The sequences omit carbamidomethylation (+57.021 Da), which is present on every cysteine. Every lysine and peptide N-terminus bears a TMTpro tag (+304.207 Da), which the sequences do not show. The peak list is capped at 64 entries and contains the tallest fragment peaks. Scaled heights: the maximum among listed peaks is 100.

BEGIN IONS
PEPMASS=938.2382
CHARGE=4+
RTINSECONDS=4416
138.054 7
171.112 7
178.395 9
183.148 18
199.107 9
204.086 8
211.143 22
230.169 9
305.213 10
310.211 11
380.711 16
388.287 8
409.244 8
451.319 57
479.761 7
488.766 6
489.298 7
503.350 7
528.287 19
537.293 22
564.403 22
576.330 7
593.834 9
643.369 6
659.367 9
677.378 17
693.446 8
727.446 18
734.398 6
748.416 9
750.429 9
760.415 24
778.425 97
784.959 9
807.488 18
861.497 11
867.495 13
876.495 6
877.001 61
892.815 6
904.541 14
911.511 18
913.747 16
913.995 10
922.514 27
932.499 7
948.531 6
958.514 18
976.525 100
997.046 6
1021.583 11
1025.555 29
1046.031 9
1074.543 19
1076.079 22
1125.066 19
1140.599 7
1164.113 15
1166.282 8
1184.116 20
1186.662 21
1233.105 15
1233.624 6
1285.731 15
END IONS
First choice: PSSTTPTPLVSETGGNS(+79.97)PSDKVDNELK
Match confidence: 99%
Molecular formula: C139[13C]21H265N34[15N]6O59P; Mass error: +0.2 ppm; Explained intensity: 78%; Cleavages seen: 19 of 26; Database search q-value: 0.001; Organism: Homo sapiens; Measured neutral mass: 3748.924 Da
Peaks accounted for: 171.112 (internal TP-CO), 183.148 (internal PL-CO), 199.107 (internal TP), 211.143 (internal PL), 305.213 (cleaved tag), 310.211 (internal PLV), 409.244 (internal PTPL), 451.319 (y(1)), 489.298 (b(2)), 564.403 (y(2)), 576.330 (b(3)), 659.367 (b(4)-H2O), 677.378 (b(4)), 693.446 (y(3)), 727.446 (y(7)^2), 750.429 (a(5)), 760.415 (b(5)-H2O), 778.425 (b(5)), 784.959 (y(8)^2), 807.488 (y(4)), 877.001 (y(10)^2), 911.511 (y(11)-H3PO4^2), 913.747 (prec-H3PO4^4), 913.995 (prec-H3PO4^4 iso1), 922.514 (y(5)), 948.531 (a(7)), 958.514 (b(7)-H2O), 976.525 (b(7)), 997.046 (y(13)-H3PO4^2), 1021.583 (y(6)), 1025.555 (y(14)-H3PO4^2), 1046.031 (y(13)^2), 1074.543 (y(14)^2), 1076.079 (y(15)-H3PO4^2), 1125.066 (y(15)^2), 1140.599 (y(16)-H3PO4^2), 1184.116 (y(17)-H3PO4^2), 1186.662 (b(9)), 1233.105 (y(17)^2), 1285.731 (b(10))

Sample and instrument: Species sampled: Homo sapiens. The peptides result from digestion with trypsin. Run on Orbitrap Fusion Lumos, fragmented with HCD.